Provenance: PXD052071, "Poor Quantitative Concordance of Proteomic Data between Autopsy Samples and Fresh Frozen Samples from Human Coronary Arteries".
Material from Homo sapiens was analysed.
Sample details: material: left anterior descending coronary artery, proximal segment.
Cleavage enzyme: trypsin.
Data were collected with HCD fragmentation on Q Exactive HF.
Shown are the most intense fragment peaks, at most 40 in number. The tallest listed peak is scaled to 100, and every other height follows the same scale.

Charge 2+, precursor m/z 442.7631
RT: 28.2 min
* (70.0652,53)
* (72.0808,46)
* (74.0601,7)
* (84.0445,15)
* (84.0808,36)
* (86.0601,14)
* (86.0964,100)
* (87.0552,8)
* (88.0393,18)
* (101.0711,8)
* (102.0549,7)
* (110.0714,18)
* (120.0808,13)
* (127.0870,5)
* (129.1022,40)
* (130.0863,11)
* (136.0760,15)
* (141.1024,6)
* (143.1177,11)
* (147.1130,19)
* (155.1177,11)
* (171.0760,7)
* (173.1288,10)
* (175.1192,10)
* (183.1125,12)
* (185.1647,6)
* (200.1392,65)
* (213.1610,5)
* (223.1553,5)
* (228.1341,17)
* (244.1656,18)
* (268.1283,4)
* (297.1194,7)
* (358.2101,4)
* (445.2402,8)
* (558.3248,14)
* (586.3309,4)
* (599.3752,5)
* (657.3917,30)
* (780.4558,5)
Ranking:
* NIVLSNPK - 99%
PTMs: none
Calculated monoisotopic mass: 883.5127 Da
Mass error: -1.2 ppm
Bond coverage: 6 of 7
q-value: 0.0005
Protein match: Enoyl-CoA hydratase domain-containing protein 3, mitochondrial (ECHDC3, Q96DC8)
Residues: 58-65
Residues whose order the peaks leave open: N1-I2
Peak labels: 70.07 (immonium P), 72.08 (immonium V), 84.08 (immonium K-NH3), 86.10 (immonium L/I), 87.06 (a1), 129.10 (y1-H2O), 130.09 (y1-NH3), 147.11 (y1), 185.16 (int(IV-CO)), 200.14 (a2), 213.16 (int(IV)), 228.13 (b2), 244.17 (y2), 358.21 (y3), 445.24 (y4), 558.32 (y5), 657.39 (y6)